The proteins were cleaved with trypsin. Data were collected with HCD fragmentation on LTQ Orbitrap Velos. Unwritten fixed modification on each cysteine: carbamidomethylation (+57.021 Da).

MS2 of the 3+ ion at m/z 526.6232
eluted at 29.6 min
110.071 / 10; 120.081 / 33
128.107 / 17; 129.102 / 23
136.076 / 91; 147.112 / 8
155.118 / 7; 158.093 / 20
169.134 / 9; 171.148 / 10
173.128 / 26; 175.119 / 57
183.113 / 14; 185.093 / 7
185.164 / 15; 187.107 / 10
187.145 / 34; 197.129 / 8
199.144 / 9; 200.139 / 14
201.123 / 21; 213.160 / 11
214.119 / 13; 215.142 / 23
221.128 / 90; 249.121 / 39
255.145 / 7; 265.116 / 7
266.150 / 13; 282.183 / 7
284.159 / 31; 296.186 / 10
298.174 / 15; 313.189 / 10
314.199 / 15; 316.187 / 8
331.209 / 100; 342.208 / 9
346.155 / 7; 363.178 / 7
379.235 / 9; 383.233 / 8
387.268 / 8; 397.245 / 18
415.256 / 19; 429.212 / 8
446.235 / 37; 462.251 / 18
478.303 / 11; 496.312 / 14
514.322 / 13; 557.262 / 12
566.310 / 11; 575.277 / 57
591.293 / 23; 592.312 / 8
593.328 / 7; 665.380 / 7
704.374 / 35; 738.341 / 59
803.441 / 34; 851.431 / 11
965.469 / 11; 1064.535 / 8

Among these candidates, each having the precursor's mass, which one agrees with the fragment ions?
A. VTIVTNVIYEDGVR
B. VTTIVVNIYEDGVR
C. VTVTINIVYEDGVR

Answer: B, VTTIVVNIYEDGVR. b and y ions that find a matching peak: 9 for A, 11 for B and 8 for C.

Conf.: very high
Annotated peaks: 175.119 = y(1); 331.209 = y(3); 446.235 = y(4); 575.277 = y(5); 738.341 = y(6); 851.431 = y(7); 965.469 = y(8); 1064.535 = y(9); 201.123 = b(2); 415.256 = b(4); 514.322 = b(5); 158.093 = y(1)-NH3; 429.212 = y(4)-NH3; 557.262 = y(5)-H2O; 183.113 = b(2)-H2O; 284.159 = b(3)-H2O; 397.245 = b(4)-H2O; 496.312 = b(5)-H2O; 173.128 = a(2); 171.148 = int VV-CO; 185.164 = int IV-CO; 199.144 = int VV; 213.160 = int IV; 214.119 = int VN; 298.174 = int TTI-H2O; 313.189 = int VVN; 316.187 = int TTI; 136.076 = Y immonium